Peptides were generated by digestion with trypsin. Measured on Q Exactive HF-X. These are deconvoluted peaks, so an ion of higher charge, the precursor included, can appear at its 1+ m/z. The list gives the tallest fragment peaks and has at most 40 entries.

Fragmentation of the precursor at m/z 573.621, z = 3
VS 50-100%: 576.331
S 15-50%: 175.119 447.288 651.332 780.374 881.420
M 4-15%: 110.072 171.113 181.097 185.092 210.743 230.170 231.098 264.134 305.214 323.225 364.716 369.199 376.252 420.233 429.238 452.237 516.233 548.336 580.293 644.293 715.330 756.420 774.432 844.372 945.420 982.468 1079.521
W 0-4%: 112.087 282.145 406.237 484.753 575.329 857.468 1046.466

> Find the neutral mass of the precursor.
1717.841 Da, calculated as (m/z − 1.00728) × 3.

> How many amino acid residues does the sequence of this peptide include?
It has 13 residues.

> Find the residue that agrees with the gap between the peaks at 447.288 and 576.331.
Peak-to-peak difference 129.043; matches glutamate (E), residue mass 129.043.

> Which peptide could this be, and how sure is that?
[+304.2071]-AAEPTTEAQM[+15.9949]GHR
Confidence: 0.99

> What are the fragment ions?
m/z 576.331: b(3)
m/z 447.288: b(2)
m/z 651.332: y(6)-CH4SO
m/z 881.420: y(8)-CH4SO
m/z 780.374: y(7)-CH4SO
m/z 175.119: y(1)
m/z 715.330: y(6)
m/z 580.293: y(5)-CH4SO
m/z 376.252: b(1)
m/z 844.372: y(7)
m/z 945.420: y(8)
m/z 110.072: imm(H)
m/z 452.237: y(4)-CH4SO
m/z 548.336: a(3)
m/z 774.432: b(5)
m/z 369.199: y(3)
m/z 982.468: y(9)-CH4SO
m/z 756.420: b(5)-H2O
m/z 644.293: y(5)
m/z 231.098: int. TE
m/z 305.214: intact tag
m/z 1079.521: y(10)-CH4SO
m/z 516.233: y(4)
m/z 1046.466: y(9)
m/z 112.087: imm(R-NH3)
m/z 857.468: b(6)-H2O

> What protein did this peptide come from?
non-specific serine/threonine protein kinase (ALPK3, A0A9F2MY22), residues 482 to 494.

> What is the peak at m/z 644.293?
m/z 644.293 represents y(5), namely the last 5 residues (QMGHR), charge 1+.